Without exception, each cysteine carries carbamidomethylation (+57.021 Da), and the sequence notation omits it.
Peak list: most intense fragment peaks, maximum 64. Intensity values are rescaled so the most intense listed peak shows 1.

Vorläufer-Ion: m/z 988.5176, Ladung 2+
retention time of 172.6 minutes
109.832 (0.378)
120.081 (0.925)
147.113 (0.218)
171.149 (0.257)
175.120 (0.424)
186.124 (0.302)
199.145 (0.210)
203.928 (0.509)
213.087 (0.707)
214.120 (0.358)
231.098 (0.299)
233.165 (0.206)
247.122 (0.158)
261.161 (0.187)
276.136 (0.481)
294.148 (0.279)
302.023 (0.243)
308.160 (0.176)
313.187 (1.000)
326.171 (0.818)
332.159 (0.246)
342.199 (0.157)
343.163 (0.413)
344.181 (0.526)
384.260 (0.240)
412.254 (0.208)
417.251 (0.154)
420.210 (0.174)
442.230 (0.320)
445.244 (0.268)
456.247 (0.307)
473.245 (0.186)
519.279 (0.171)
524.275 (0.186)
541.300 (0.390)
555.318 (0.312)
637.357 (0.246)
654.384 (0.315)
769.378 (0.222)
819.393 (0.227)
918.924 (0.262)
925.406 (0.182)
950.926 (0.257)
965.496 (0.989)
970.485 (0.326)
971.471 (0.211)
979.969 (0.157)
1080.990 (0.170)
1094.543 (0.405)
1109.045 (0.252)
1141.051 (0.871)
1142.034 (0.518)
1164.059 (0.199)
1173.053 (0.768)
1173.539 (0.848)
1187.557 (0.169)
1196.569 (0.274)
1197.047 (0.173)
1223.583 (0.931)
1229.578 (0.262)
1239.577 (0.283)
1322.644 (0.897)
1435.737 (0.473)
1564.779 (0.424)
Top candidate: VVNVEIVEEPVSYVSGEK (high)
Modified residues: none
Formula: C88H142N20O31
Calculated mass: 1975.0150 Da
Matched intensity: 42%
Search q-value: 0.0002
Neutral mass: 1975.021 Da
Residues whose order the peaks leave open: P10-V11, S12-Y13, S15-E17
Ions assigned: y1 +K = 147.113, y4 +SGE = 420.210, y5 +V = 519.279, y7 +SY = 769.378, y9 +PV = 965.496, y10 +E = 1094.543, y11 +E = 1223.583, y12 +V = 1322.644, y13 +I = 1435.737, y14 +E = 1564.779, b2 +VV = 199.145, b3 +N = 313.187, b4 +V = 412.254, b5 +E = 541.300, b6 +I = 654.384, b5-NH3 = 524.275, b6-NH3 = 637.357, a2 = 171.149, a4 = 384.260, int(EPV-H2O) = 308.160, int(EPV) = 326.171, int(NVE) = 343.163, int(VNVE) = 442.230, int(NVEI) = 456.247

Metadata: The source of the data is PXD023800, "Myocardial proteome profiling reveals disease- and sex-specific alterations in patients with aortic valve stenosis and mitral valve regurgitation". Sample from Homo sapiens. Recorded for this sample: run type: pooled QC; method: Q Exactive HF-X, label-free data-dependent acquisition, unfractionated. Enzyme: trypsin. Fragmentation was carried out by HCD.